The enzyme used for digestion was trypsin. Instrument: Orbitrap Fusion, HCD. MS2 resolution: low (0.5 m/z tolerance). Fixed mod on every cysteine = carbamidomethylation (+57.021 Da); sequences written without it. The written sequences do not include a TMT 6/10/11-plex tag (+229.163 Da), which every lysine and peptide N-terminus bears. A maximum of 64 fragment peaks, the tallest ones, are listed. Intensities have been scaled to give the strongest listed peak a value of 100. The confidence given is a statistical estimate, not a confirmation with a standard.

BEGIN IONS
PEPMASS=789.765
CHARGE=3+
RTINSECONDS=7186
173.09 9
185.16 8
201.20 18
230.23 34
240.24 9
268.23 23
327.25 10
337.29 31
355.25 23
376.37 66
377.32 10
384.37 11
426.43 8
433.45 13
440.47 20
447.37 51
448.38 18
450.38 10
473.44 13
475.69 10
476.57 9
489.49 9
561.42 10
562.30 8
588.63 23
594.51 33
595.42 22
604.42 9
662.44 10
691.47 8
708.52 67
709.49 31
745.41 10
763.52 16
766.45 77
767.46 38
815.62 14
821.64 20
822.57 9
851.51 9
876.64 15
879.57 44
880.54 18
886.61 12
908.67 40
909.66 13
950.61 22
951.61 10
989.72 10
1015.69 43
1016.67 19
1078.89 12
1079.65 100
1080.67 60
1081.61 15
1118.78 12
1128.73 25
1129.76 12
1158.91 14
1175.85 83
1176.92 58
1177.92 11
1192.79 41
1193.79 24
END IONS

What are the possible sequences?
SMM(+15.99)GGGLAEIPGLSINFAK
Estimated probability: 0.90
Runners-up: SM(+15.99)MGGGLAEIPGLSINFAK, 0.10

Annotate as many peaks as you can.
{"y1": 376.37, "y2": 447.37, "y3": 594.51, "y4": 708.52, "y5": 821.64, "y6": 908.67, "y8": 1078.89, "y9": 1175.85, "y9^2": 588.63, "y12^2": 745.41, "b6": 766.45, "b7": 879.57, "b8": 950.61, "b9": 1079.65, "b10": 1192.79, "b5-18 or y4-17": 691.47, "y1+i": 377.32, "b6+i": 767.46, "y5+i": 822.57, "b7+i": 880.54, "y6+i": 909.66, "b8+i": 951.61, "b9+i": 1080.67, "y9+i": 1176.92, "b10+i": 1193.79}

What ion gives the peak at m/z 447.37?
m/z: 447.37 | Ion: y2 | Description: the last 2 residues (AK), charge 1+